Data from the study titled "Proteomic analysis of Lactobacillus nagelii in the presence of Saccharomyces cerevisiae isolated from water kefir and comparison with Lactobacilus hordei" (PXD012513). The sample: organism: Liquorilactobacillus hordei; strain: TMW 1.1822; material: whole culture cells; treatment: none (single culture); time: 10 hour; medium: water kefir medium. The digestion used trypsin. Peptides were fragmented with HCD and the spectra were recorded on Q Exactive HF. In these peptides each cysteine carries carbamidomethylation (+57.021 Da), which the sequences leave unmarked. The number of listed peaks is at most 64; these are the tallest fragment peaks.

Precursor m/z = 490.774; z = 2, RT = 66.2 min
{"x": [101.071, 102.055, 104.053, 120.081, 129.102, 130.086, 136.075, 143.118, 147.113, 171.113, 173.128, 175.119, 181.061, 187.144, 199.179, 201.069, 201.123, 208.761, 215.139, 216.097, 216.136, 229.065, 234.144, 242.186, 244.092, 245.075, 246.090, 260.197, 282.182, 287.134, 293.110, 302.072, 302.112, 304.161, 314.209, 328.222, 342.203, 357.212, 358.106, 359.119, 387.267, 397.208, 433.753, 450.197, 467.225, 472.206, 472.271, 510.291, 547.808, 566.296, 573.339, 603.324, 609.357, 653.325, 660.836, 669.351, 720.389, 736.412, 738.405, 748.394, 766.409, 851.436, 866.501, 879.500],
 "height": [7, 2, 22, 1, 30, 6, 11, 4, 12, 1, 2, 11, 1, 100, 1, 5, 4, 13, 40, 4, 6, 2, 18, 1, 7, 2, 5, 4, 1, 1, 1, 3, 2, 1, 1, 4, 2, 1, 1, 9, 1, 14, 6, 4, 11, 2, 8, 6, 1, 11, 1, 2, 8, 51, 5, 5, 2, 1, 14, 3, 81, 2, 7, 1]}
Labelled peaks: 175.119 y(1); 304.161 y(2); 467.225 y(3); 566.296 y(4); 653.325 y(5); 766.409 y(6); 879.500 y(7); 215.139 b(2); 328.222 b(3); 287.134 y(2)-NH3; 450.197 y(3)-NH3; 748.394 y(6)-H2O; 187.144 a(2); 173.128 int LS-CO; 201.123 int LS; 314.209 int LLS; 102.055 imm(E); 136.075 imm(Y)
Peptide: TLLSVYER (99%)
From protein: Dipeptidase PepV (BSQ49_08040, A0A3Q8CKJ9) | Neutral mass: 979.533 Da